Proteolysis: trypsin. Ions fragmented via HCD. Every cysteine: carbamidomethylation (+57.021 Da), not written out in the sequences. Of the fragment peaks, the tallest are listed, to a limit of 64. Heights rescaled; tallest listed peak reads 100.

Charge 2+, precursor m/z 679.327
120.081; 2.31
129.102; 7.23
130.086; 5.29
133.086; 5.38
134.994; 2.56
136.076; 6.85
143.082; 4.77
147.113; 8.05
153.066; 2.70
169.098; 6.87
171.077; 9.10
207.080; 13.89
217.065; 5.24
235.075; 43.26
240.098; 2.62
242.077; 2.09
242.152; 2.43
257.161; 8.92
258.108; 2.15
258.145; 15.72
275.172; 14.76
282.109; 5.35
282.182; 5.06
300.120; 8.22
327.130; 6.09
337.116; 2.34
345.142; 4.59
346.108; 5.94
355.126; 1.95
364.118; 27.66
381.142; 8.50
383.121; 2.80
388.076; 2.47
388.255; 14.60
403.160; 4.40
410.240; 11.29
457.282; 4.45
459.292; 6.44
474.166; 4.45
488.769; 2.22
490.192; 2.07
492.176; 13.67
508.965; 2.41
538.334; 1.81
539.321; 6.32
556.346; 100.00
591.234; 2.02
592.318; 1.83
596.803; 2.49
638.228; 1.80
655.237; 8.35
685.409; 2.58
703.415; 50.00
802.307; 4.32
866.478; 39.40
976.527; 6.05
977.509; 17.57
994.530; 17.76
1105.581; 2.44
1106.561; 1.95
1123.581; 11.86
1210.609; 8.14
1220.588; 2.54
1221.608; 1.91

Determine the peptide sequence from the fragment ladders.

Charge 2+ and m/z 679.327 put the neutral mass of the precursor at 1356.639 Da.

Series: y; read from: C-terminus; start: water plus a proton (19.018):
y1 147.113: +128.095 = K
y2 275.172: +128.059 = Q
y3 388.255: +113.083 = L/I
y4 459.292: +71.037 = A
y5 556.346: +97.054 = P
y6 703.415: +147.069 = F
y7 866.478: +163.063 = Y
y8 994.530: +128.052 = Q
y9 1123.581: +129.051 = E
y10 1210.609: +87.028 = S
Interval from the last y ion to the full peptide (MH+): 147.04 = M(+15.99)

Beginning at a proton (1.007), read the b ions from the N-terminus:
b2 235.075: +234.068 = a gap that could be M(+15.99) + S
b3 364.118: +129.043 = E
b4 492.176: +128.058 = Q
b5 655.237: +163.061 = Y
b6 802.307: +147.070 = F

Matched peptide: M[+15.9949]SEQYFPALQK. Calculated mass: 1356.638 Da. Note that the steps do not separate L from I.

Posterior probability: 99%
Peak assignments: 147.113 (y1+), 275.172 (y2+), 388.255 (y3+), 459.292 (y4+), 556.346 (y5+), 703.415 (y6+), 866.478 (y7+), 994.530 (y8+), 1123.581 (y9+), 1210.609 (y10+), 235.075 (b2+), 364.118 (b3+), 492.176 (b4+), 655.237 (b5+), 802.307 (b6+), 129.102 (y1-H2O+), 130.086 (y1-NH3+), 257.161 (y2-H2O+), 258.145 (y2-NH3+), 539.321 (y5-NH3+), 977.509 (y8-NH3+), 1106.561 (y9-NH3+), 596.803 (y10-H2O++), 171.077 (b2-CH4SO+), 217.065 (b2-H2O+), 300.120 (b3-CH4SO+), 346.108 (b3-H2O+), 474.166 (b4-H2O+), 207.080 (a2+), 169.098 (int PA), 240.098 (int EQ-H2O), 242.152 (int LQ), 258.108 (int EQ), 282.182 (int PAL), 327.130 (int SEQ-H2O), 345.142 (int SEQ), 410.240 (int PALQ), 120.081 (imm(F)), 136.076 (imm(Y))